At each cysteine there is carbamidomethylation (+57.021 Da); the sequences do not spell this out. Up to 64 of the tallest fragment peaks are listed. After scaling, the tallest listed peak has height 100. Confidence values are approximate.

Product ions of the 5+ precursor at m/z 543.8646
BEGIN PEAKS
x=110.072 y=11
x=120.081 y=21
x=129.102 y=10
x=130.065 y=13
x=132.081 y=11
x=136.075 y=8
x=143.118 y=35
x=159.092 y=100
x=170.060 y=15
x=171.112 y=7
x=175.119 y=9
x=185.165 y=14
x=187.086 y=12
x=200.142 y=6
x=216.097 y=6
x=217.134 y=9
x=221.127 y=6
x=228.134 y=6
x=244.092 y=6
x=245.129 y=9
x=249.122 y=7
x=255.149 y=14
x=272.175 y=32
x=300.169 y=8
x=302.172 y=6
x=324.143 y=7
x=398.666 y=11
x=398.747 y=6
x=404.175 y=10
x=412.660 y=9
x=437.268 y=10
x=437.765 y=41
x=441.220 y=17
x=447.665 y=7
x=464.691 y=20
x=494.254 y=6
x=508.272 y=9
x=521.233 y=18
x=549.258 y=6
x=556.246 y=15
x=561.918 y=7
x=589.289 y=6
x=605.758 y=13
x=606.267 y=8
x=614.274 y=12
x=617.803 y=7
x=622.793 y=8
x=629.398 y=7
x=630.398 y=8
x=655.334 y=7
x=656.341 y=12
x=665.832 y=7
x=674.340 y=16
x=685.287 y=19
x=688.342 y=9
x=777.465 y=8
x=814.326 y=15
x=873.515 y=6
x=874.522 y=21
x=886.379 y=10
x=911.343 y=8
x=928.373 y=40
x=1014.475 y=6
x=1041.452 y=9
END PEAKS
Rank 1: GIWHNYDKTFLIWINEEDHT(+27.99)R
Posterior probability: 0.85
Modified residues: formylation on T20
Formula: C125H175N33O36
Theoretical neutral mass: 2714.2877 Da
Precursor mass error: -0.4 ppm
Share of listed intensity explained: 61%
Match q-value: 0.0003
Protein match: Creatine kinase S-type, mitochondrial (Ckmt2, Q6P8J7)
Organism: Mus musculus
Neutral mass: 2714.287 Da
Peak labels: 110.072 (Imm-H), 120.081 (Imm-F), 136.075 (Imm-Y), 143.118 (a(2)), 159.092 (Imm-W), 171.112 (b(2)), 175.119 (y(1)), 216.097 (int(NE-CO)), 221.127 (int(TF-CO)), 228.134 (int(IN)), 244.092 (int(NE)), 249.122 (int(TF)), 272.175 (int(IW-CO)), 300.169 (int(IW)), 324.143 (int(WH)), 398.666 (y(6)-H2O++), 441.220 (y(3)), 464.691 (y(7)++), 494.254 (b(4)), 521.233 (y(8)++), 549.258 (b(9)-H2O++), 556.246 (y(4)), 605.758 (y(9)-NH3++), 614.274 (y(9)++), 622.793 (b(10)-H2O++), 685.287 (y(5)), 688.342 (b(11)++), 814.326 (y(6)), 886.379 (b(7)), 911.343 (y(7)-NH3), 928.373 (y(7)), 1014.475 (b(8)), 1041.452 (y(8))

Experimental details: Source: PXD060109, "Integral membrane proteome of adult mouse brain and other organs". Derived from Mus musculus. Proteins were subjected to digestion with trypsin.